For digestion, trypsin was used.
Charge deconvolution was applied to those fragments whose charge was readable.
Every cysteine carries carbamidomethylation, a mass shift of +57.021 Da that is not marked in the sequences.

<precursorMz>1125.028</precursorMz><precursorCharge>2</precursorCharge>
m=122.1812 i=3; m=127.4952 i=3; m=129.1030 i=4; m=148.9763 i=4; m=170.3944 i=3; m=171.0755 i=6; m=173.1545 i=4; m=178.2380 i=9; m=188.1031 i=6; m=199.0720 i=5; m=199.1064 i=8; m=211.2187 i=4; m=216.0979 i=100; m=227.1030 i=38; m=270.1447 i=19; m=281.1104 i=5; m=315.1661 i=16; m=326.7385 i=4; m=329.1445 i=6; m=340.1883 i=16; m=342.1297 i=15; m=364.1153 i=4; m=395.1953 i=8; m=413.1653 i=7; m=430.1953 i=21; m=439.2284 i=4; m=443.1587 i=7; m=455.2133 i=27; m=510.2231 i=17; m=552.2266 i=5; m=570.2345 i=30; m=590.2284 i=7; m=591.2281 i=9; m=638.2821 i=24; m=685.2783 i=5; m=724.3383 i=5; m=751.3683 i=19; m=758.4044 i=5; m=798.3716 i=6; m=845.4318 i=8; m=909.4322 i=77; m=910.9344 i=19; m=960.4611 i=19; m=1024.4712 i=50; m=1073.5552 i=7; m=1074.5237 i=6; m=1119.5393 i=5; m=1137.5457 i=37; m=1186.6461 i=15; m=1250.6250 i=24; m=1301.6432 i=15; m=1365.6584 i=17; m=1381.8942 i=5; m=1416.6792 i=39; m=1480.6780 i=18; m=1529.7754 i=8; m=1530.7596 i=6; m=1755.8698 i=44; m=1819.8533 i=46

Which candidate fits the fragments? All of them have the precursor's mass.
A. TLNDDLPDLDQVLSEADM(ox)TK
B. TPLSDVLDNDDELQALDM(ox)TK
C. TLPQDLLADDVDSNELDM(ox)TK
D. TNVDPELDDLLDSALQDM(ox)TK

D, namely TNVDPELDDLLDSALQDM(ox)TK.

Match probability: 0.99
Peak assignments: [(129.1030, "y1-H2O"), (188.1031, "a2"), (199.0720, "b2-NH3"), (199.1064, "internal-PE-CO"), (216.0979, "b2"), (227.1030, "internal-PE"), (315.1661, "b3"), (329.1445, "internal-NVD"), (340.1883, "internal-PEL"), (342.1297, "internal-DPE"), (364.1153, "internal-DM(ox)T"), (395.1953, "y3"), (413.1653, "b4-NH3"), (430.1953, "b4"), (455.2133, "internal-DPEL"), (510.2231, "y4"), (638.2821, "y5"), (751.3683, "y6"), (758.4044, "y7-CH4SO"), (845.4318, "y8-CH4SO"), (909.4322, "y8"), (960.4611, "y9-CH4SO"), (1024.4712, "y9"), (1074.5237, "y19++"), (1119.5393, "y10-H2O"), (1137.5457, "y10"), (1250.6250, "y11"), (1365.6584, "y12"), (1416.6792, "y13-CH4SO"), (1480.6780, "y13"), (1529.7754, "y14-CH4SO"), (1755.8698, "y16-CH4SO"), (1819.8533, "y16")]